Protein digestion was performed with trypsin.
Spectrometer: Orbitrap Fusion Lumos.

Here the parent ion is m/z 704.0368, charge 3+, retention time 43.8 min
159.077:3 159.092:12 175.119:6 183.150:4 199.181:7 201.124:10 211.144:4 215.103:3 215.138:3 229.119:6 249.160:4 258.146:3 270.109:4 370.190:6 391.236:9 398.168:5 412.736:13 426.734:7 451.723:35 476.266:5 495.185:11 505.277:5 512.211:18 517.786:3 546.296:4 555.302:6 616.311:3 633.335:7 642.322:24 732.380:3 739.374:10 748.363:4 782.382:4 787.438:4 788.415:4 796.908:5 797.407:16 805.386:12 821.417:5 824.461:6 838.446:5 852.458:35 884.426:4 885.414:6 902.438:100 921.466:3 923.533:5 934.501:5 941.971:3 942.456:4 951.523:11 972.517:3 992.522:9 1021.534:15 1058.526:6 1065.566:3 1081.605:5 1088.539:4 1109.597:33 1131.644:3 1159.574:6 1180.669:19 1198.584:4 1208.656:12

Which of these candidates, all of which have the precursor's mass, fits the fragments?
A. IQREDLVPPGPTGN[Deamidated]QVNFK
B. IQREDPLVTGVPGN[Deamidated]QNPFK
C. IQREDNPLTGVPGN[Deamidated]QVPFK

B, that is, IQREDPLVTGVPGN[Deamidated]QNPFK. Count of matched b and y ions: 4 for A, 19 for B and 2 for C.

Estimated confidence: 0.98
Peak labels: 159.077 (internal TG), 183.150 (internal PL-CO), 201.124 (internal VT), 211.144 (internal PL), 258.146 (internal VTG), 270.109 (internal PGN[Deamidated]), 370.190 (b6 2+), 391.236 (y3), 398.168 (internal PGN[Deamidated]Q), 426.734 (b7 2+), 451.723 (y8 2+), 476.266 (b8 2+), 505.277 (y4), 512.211 (internal PGN[Deamidated]QN), 517.786 (b9-H2O 2+), 546.296 (b10-H2O 2+), 555.302 (b10 2+), 616.311 (y5-NH3), 633.335 (y5), 642.322 (b5), 739.374 (b6), 748.363 (y6), 805.386 (y7), 824.461 (a7), 852.458 (b7), 885.414 (y8-NH3), 902.438 (y8), 923.533 (a8), 934.501 (b8-NH3), 951.523 (b8), 1058.526 (y10), 1081.605 (a10), 1109.597 (b10), 1159.574 (y11), 1180.669 (a11), 1208.656 (b11)